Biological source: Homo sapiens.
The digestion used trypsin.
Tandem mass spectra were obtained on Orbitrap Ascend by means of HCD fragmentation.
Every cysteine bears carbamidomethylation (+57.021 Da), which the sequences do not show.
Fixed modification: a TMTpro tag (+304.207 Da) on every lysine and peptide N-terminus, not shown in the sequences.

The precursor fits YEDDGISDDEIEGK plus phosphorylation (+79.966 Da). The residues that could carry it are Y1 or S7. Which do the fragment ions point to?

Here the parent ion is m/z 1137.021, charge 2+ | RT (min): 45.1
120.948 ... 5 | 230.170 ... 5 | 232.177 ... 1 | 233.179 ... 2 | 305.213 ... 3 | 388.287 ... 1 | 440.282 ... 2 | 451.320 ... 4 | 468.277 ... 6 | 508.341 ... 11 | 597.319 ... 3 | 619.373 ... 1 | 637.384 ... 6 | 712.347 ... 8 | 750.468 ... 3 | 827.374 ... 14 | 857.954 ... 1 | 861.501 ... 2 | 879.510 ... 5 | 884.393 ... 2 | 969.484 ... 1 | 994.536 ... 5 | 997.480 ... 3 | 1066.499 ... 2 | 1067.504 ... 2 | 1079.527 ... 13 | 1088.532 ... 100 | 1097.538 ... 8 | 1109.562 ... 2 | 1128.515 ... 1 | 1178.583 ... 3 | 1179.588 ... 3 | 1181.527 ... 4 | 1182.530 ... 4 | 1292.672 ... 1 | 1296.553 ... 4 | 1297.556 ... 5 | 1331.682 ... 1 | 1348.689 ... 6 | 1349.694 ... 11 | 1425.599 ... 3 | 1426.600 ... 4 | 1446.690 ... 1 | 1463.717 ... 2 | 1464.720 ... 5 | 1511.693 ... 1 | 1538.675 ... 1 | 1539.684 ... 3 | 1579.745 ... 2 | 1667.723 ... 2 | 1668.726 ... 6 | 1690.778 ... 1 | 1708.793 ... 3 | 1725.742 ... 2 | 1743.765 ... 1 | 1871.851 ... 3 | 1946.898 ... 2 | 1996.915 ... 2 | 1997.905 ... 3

Ion(s) b1 at 468.277, b3 at 712.347 and b4 at 827.374: match for S7, no match for Y1. It is on S7, making the peptide YEDDGIS[Phospho]DDEIEGK.

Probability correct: 99%
Interpreted peaks:
cleaved tag	305.213
a1	440.282
y1	451.320
b1	468.277
y2	508.341
b2	597.319
y3-H2O	619.373
y3	637.384
b3	712.347
y4	750.468
b4	827.374
y5-H2O	861.501
y5	879.510
b5	884.393
a6	969.484
y6	994.536
b6	997.480
b7-H3PO4	1066.499
y7	1109.562
precursor-NH3^2	1128.515
y8-H3PO4	1178.583
y8-H3PO4 13C	1179.588
b8-H3PO4	1181.527
b8-H3PO4 13C	1182.530
b9-H3PO4	1296.553
b9-H3PO4 13C	1297.556
y10-H3PO4	1348.689
b10-H3PO4	1425.599
b10-H3PO4 13C	1426.600
y11-H3PO4	1463.717
b11-H3PO4	1538.675
b12-H3PO4	1667.723